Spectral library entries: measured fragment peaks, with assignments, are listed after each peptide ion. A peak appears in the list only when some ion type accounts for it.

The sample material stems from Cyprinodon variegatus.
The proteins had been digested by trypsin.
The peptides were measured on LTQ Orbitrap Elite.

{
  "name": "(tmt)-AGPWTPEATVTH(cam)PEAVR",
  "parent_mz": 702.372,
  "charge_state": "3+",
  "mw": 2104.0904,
  "mz": [155.082, 158.093, 171.113, 175.119, 199.108, 227.103, 230.170, 273.212, 296.135, 298.140, 301.208, 345.225, 358.229, 455.282, 571.319, 613.365, 641.360, 682.350, 714.412, 724.399, 742.408, 765.396, 849.423, 866.446, 965.519, 968.505, 1049.533, 1066.564, 1120.579, 1137.601, 1248.628, 1266.641, 1346.673, 1363.700],
  "intensity": [11, 7, 6, 38, 33, 32, 55, 19, 12, 20, 31, 13, 97, 12, 38, 100, 72, 6, 30, 19, 55, 33, 8, 69, 37, 9, 8, 45, 10, 46, 18, 15, 18, 61],
  "annotation": ["GP internal", "y1-NH3", "AV internal", "y1", "TP internal", "PE internal", "whole tag", "a1", "TH(cam) internal", "PEA internal", "b1", "y3", "b2", "b3", "y5", "a4", "b4", "y12(2+)", "a5", "b5-H2O", "b5", "y6", "y7-NH3", "y7", "y8", "b7", "y9-NH3", "y9", "y10-NH3", "y10", "y11-H2O", "y11", "y12-NH3", "y12"]
}
Assignment confidence: 90%

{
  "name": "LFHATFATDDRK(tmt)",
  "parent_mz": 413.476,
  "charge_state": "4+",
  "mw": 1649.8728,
  "mz": [110.071, 120.081, 145.097, 173.092, 181.108, 209.103, 230.170, 257.140, 285.135, 292.141, 310.151, 356.172, 376.275, 380.209, 398.219, 469.256, 515.351, 532.376, 570.306, 618.330, 630.377, 647.401, 745.404, 762.431, 846.448, 863.476, 916.502, 934.519, 1081.582, 1164.613, 1182.632, 1253.670],
  "intensity": [67, 100, 4, 6, 14, 26, 45, 22, 42, 7, 4, 10, 26, 5, 29, 6, 6, 33, 6, 4, 8, 69, 9, 13, 5, 29, 5, 42, 15, 5, 23, 30],
  "annotation": ["imm H", "imm F", "AT-CO internal", "AT internal", "HA-CO internal", "HA internal", "whole tag", "FH-CO internal", "FH internal", "HAT-H2O internal", "HAT internal", "FHA internal", "y1", "b3-H2O", "b3", "b4", "y2-NH3", "y2", "b5", "y9-H2O(2+)", "y3-NH3", "y3", "y4-NH3", "y4", "y5-NH3", "y5", "y6-H2O", "y6", "y7", "y8-H2O", "y8", "y9"]
}
Assignment confidence: 99%

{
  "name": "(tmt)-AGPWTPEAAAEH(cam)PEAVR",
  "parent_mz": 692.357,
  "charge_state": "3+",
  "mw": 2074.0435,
  "mz": [158.092, 175.119, 230.170, 273.213, 298.140, 301.207, 345.224, 358.229, 369.179, 395.168, 455.283, 474.268, 554.294, 571.320, 613.366, 641.361, 714.412, 724.397, 742.408, 765.401, 894.445, 965.483, 968.499, 1036.510, 1107.553, 1333.650],
  "intensity": [12, 27, 73, 19, 51, 25, 22, 90, 10, 10, 10, 7, 15, 100, 62, 63, 23, 23, 63, 41, 10, 19, 14, 21, 24, 39],
  "annotation": ["y1-NH3", "y1", "whole tag", "a1", "PEA internal", "b1", "y3", "b2", "PEAA internal", "AEH(cam) internal", "b3", "y4", "y5-NH3", "y5", "a4", "b4", "a5", "b5-H2O", "b5", "y6", "y7", "y8", "b7", "y9", "y10", "y12"]
}
Assignment confidence: 90%

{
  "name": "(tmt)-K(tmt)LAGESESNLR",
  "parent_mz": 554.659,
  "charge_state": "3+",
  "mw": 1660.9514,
  "mz": [102.055, 112.087, 158.093, 175.119, 230.170, 386.279, 489.276, 559.434, 587.425, 672.516, 700.511, 705.349, 891.411, 957.609, 962.449, 1044.648, 1075.527, 1145.693, 1173.684, 1242.707, 1260.717, 1661.957],
  "intensity": [6, 7, 7, 35, 97, 7, 17, 29, 27, 24, 15, 10, 13, 30, 23, 29, 20, 36, 57, 15, 17, 100],
  "annotation": ["imm E", "imm R-NH3", "y1-NH3", "y1", "whole tag", "b3(2+)", "y4", "a1", "b1", "a2", "b2", "y6", "y8", "b5", "y9", "b6", "y10", "a7", "b7", "b8-H2O", "b8", "prec"]
}
Assignment confidence: 99%

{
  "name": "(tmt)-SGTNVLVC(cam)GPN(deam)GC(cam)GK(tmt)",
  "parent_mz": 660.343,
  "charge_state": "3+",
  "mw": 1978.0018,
  "mz": [133.043, 230.170, 376.276, 430.138, 433.297, 475.271, 561.319, 589.313, 593.329, 650.349, 688.383, 765.376, 773.470, 801.468, 862.430, 900.533, 919.449, 1079.472],
  "intensity": [13, 100, 32, 4, 30, 12, 13, 83, 14, 26, 80, 16, 10, 44, 6, 8, 12, 8],
  "annotation": ["imm C(cam)", "whole tag", "y1", "C(cam)GPN(deam) internal", "y2", "b3", "a4", "b4", "y3", "y4", "b5", "y5", "a6", "b6", "y6", "b7", "y7", "y8"]
}
Assignment confidence: 99%